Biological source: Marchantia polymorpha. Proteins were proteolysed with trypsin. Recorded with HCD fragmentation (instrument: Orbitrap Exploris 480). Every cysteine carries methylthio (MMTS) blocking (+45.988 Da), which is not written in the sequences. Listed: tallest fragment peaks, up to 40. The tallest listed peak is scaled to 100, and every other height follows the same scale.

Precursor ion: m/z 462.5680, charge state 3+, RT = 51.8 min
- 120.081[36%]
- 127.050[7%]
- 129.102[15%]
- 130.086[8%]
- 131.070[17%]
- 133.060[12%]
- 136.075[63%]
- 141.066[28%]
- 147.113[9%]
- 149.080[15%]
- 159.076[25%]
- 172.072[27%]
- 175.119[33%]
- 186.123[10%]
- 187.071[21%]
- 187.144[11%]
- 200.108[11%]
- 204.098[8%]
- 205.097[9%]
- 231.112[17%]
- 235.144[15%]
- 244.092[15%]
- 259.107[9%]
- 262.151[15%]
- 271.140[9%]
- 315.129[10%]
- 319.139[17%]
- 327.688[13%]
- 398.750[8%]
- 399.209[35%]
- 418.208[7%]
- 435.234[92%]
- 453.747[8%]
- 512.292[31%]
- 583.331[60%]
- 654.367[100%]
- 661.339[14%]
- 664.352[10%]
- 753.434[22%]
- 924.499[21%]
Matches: {"ADQFGNVAALHSR": "99%"}
Mods: none | Molecular formula: C59H92N20O19 | Calculated monoisotopic mass: 1384.6848 Da | Error: -1.9 ppm | Share of listed intensity explained: 59% | Protein: Uncharacterized protein (AXG93_399s1250, A0A176WL04) | Protein's organism: Marchantia polymorpha | Cleavage: one end was not made by the enzyme | Residues the ladder does not order: A1-D2, G5-N6
Fragment assignments: y1 +R (175.119); y2 +S (262.151); y3 +H (399.209); y3^2 (200.108); y4 +L (512.292); y5 +A (583.331); y6 +A (654.367); y6^2 (327.688); y7 +V (753.434); y9 +GN (924.499); b2 +AD (187.071); b3 +Q (315.129); y9-H2O^2 (453.747); a2 (159.076); int. GN (172.072); int. FG (205.097); int. DQ (244.092); int. GNV (271.140); int. FGN (319.139); int. FGNV (418.208); imm(F) (120.081)